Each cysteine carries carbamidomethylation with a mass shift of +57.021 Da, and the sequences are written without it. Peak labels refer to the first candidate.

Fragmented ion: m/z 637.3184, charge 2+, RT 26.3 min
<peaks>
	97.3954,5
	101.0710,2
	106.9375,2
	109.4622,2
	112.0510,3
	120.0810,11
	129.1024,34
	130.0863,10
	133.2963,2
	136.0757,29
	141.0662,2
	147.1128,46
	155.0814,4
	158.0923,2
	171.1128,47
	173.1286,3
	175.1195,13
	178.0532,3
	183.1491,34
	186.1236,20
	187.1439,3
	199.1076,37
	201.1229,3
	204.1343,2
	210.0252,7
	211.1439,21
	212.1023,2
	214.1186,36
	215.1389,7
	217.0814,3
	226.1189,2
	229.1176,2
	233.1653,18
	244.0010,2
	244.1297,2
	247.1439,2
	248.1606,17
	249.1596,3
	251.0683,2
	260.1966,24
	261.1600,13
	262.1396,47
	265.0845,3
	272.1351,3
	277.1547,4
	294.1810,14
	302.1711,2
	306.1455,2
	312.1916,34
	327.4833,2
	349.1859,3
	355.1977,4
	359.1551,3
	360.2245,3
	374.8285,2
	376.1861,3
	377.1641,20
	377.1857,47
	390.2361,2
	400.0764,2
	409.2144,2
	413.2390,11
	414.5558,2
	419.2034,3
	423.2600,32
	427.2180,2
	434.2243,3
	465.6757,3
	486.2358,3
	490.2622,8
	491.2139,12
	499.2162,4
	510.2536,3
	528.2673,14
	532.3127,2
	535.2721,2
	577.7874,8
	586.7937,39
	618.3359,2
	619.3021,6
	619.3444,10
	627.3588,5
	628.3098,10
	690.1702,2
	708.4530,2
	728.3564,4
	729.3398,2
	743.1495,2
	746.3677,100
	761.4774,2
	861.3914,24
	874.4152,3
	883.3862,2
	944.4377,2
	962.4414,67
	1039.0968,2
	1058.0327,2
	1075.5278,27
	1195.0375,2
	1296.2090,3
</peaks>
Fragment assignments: 147.1128 (y1), 248.1606 (y2), 434.2243 (y4), 535.2721 (y5), 746.3677 (y7), 861.3914 (y8), 962.4414 (y9), 1075.5278 (y10), 586.7937 (y11 2+), 199.1076 (b2), 312.1916 (b3), 413.2390 (b4), 528.2673 (b5), 129.1024 (y1-H2O), 130.0863 (y1-NH3), 728.3564 (y7-H2O), 729.3398 (y7-NH3), 944.4377 (y9-H2O), 577.7874 (y11-H2O 2+), 294.1810 (b3-H2O), 510.2536 (b5-H2O), 171.1128 (a2), 628.3098 (parent-H2O 2+), 183.1491 (internal PI-CO), 187.1439 (internal IT-CO), 211.1439 (internal PI), 212.1023 (internal PN), 215.1389 (internal IT), 217.0814 (internal TD), 427.2180 (internal PITD), 499.2162 (internal PNTGE)
Candidate: TPITDPNTGETK - confident, 99%
Modifications: none | Elemental formula: C53H88N14O22 | Theoretical neutral mass: 1272.6198 Da | Precursor error: +2.0 ppm | Bonds covered: 9 of 11 | Protein's organism: Porites lobata | Order not shown by the fragments: P6-N7, G9-E10

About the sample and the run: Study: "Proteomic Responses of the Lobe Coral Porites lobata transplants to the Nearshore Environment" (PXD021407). The sample is from Porites lobata. Reciprocal transplant experiment with lobe coral colonies from a polluted nearshore site and a less polluted offshore site, testing whether the populations are locally adapted. Fragments of three colonies per population were back- or cross-transplanted for 30 days (4 origin-by-site treatments) and the coral host proteome was compared. Proteins were digested with trypsin. For these measurements the instrument was Q Exactive and fragmentation was done by HCD.